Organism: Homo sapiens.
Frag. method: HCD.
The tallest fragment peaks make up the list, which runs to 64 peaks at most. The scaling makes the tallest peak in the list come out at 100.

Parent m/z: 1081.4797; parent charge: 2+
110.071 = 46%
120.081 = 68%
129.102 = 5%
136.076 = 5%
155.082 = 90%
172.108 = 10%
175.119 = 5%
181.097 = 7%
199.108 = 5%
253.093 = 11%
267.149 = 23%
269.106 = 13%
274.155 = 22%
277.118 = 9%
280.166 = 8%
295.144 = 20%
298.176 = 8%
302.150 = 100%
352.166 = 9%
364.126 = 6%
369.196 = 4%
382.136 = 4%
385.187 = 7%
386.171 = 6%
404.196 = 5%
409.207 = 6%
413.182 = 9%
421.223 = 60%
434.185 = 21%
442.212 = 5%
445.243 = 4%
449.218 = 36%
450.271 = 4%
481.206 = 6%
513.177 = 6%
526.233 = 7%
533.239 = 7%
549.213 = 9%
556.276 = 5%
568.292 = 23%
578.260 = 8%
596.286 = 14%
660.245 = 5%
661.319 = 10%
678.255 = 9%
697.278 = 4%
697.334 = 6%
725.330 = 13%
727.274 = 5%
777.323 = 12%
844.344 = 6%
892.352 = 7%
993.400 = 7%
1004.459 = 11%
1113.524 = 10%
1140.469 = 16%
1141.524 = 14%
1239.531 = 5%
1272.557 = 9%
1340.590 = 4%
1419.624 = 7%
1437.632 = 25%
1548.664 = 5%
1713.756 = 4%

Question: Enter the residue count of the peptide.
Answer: 18 residues in total.

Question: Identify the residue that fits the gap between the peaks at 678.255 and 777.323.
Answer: A difference of 99.068 is observed; it matches valine (V), residue mass 99.068.

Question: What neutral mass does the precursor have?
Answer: 2160.945 Da, where the mass equals 2 times (m/z − 1.00728).

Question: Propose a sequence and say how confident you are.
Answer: PGFFFEPTVFTDVEDHMF (confident)

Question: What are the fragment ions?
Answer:
| m/z | ion |
|---|---|
| 302.150 | b3 |
| 155.082 | b2 |
| 120.081 | immonium F |
| 421.223 | a4 |
| 110.071 | immonium H |
| 449.218 | b4 |
| 1437.632 | y12 |
| 568.292 | a5 |
| 267.149 | FF-CO internal |
| 274.155 | a3 |
| 434.185 | y3 |
| 295.144 | FF internal |
| 1140.469 | y9 |
| 596.286 | b5 |
| 725.330 | b6 |
| 269.106 | HM internal |
| 777.323 | y6 |
| 253.093 | DH internal |
| 661.319 | PTVFTD internal |
| 352.166 | GFF internal |
| 549.213 | y4 |
| 678.255 | y5 |
| 277.118 | FE internal |
| 298.176 | PTV internal |
| 280.166 | PTV-H2O internal |
| 1419.624 | y12-H2O |
| 993.400 | y8 |
| 892.352 | y7 |
| 181.097 | PT-H2O internal |
| 481.206 | VEDH internal |
| 697.334 | a6 |
| 364.126 | EDH-H2O internal |
| 513.177 | EDHM internal |
| 199.108 | PT internal |
| 660.245 | y5-H2O |
| 1239.531 | y10 |
| 442.212 | FFF internal |
| 1548.664 | y13-H2O |
| 445.243 | PTVF internal |
| 1713.756 | y14 |
| 1340.590 | y11 |
| 382.136 | EDH internal |

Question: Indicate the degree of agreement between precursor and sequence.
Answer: theoretical_mz=1081.4824; error=-2.5 ppm.

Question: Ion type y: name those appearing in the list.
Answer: y3, y4, y5, y6, y7, y8, y9, y10, y11, y12 and y14.

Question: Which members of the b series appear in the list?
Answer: b2, b3, b4, b5 and b6.

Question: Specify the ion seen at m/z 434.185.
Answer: The ion observed at m/z 434.185 is y3. It represents the last 3 residues (HMF), charge 1+.